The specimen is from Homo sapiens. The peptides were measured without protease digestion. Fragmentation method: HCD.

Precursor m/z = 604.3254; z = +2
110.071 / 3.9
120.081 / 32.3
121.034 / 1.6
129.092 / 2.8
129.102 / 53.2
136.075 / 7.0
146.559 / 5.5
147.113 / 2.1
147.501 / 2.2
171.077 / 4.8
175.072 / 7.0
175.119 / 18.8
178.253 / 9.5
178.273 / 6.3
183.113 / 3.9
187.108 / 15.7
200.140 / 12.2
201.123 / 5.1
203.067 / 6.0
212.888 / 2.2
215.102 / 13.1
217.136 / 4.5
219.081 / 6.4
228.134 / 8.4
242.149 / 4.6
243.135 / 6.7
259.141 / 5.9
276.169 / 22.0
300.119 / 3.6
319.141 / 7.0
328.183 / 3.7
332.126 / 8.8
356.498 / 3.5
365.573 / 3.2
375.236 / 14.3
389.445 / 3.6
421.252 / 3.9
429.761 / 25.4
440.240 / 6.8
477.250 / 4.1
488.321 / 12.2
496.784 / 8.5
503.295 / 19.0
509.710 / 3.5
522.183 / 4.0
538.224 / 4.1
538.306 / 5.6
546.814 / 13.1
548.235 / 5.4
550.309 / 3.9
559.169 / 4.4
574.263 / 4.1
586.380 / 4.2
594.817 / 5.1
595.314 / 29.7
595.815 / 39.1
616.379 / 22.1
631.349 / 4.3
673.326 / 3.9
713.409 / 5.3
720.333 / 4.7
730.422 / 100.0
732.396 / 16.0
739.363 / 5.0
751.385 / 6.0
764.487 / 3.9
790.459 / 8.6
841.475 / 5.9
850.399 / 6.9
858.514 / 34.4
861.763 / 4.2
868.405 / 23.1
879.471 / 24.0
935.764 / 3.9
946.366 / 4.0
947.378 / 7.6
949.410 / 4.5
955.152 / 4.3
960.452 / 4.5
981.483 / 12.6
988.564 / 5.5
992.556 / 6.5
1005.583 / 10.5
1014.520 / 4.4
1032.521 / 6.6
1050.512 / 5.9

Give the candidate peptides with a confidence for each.
DSFKNQLVTR - near certain, 99%

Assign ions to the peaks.
175.12 y1; 276.17 y2; 375.24 y3; 488.32 y4; 616.38 y5; 730.42 y6; 858.51 y7; 429.76 y7²⁺; 1005.58 y8; 503.30 y8²⁺; 546.81 y9²⁺; 203.07 b2; 720.33 b6; 259.14 y2-NH3; 421.25 y7-NH3²⁺; 988.56 y8-NH3; 332.13 b3-H2O; 574.26 b5-H2O; 175.07 a2; 595.31 precursor-H2O²⁺; 595.82 precursor-NH3²⁺; 183.11 internal VT-H2O; 201.12 internal VT; 242.15 internal QL; 477.25 internal SFKN; 120.08 immonium F

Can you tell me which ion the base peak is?
Ion: y6. m/z: 730.422. Corresponds to the last 6 residues (NQLVTR), charge 1+.

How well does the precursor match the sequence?
Calculation gives m/z 604.3251, hence an error of +0.5 ppm.

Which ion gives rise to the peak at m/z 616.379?
Peak m/z 616.379 -> y5: the last 5 residues (QLVTR), charge 1+.